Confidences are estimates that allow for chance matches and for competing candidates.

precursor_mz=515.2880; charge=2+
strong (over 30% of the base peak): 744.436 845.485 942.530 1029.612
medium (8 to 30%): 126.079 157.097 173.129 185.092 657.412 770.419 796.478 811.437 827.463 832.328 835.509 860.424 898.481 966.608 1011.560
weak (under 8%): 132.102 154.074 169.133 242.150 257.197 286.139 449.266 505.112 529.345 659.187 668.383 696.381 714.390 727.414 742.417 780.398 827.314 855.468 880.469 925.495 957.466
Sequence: SPTSQRLQL
How sure: 99%
PTMs: none | Formula: C43H76N14O15 | Calculated mass: 1028.5615 Da | Mass error: -0.0 ppm | Share of listed intensity explained: 59% | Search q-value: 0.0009 | Protein: Aconitate hydratase, mitochondrial (ACO2, Q99798) | Position in protein: 559-567 | Order not shown by the fragments: R6-L7
Fragment matches:
* 132.102 = y1
* 157.097 = a2
* 185.092 = b2
* 242.150 = y2-H2O
* 286.139 = b3
* 529.345 = y4
* 657.412 = y5
* 727.414 = y6-NH3
* 742.417 = a7
* 744.436 = y6
* 770.419 = b7
* 827.463 = y7-H2O
* 845.485 = y7
* 880.469 = b8-H2O
* 898.481 = b8
* 942.530 = y8

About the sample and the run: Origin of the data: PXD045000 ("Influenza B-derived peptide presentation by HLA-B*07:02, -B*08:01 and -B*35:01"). This one is from Homo sapiens. Conditions of this sample: strain: C1R.B*07:02; material: B-lymphoblastoid cells; genotype: transfected with HLA-B*07:02; treatment: uninfected; extract: HLA class I peptides immunopurified with W6/32 antibody; fraction: pool 4. The workflow contained no protease digestion step. The instrument used was Q Exactive.